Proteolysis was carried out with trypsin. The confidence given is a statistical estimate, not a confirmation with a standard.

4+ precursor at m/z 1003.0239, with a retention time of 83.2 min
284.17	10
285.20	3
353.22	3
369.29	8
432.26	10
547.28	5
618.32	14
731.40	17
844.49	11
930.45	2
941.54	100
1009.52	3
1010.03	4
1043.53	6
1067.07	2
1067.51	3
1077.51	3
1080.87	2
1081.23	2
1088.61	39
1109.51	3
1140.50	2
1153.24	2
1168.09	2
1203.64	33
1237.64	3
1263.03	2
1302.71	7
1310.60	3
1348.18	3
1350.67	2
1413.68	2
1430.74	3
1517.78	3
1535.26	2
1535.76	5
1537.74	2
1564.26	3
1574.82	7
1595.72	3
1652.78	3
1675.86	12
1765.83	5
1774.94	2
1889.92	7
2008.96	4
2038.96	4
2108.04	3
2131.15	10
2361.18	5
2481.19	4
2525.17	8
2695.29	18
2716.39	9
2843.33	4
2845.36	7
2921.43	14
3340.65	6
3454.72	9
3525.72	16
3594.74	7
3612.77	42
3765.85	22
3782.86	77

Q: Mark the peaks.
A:
  432.26 y3
  547.28 y4
  618.32 y5
  731.40 y6
  844.49 y7
  941.54 y8
  1088.61 y9
  1203.64 y10
  1302.71 y11
  1430.74 y12
  1517.78 y13
  1574.82 y14
  1675.86 y15
  1774.94 y16
  1009.52 y18^2+
  2131.15 y19
  2716.39 y24
  1535.26 y27^2+
  3340.65 y30
  3454.72 y31
  3525.72 y32
  3612.77 y33
  3782.86 y35
  2921.43 b28
  3594.74 y33-H2O
  3765.85 y35-NH3
  1237.64 b24-H2O^2+
  1535.76 y27^2+ iso1

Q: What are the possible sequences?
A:
* LIGLSANTLGSHEGWINDIKDVTGSQVDFPIIADKER (99%)

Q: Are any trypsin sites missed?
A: Yes, 2: after K20 and K35.

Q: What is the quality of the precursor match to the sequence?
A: Computed m/z 1003.0221, giving +1.8 ppm error.

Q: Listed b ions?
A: b28.

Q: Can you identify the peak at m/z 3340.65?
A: The ion y30 gives the peak at m/z 3340.65; it corresponds to the last 30 residues (TLGSHEGWINDIKDVTGSQVDFPIIADKER), charge 1+.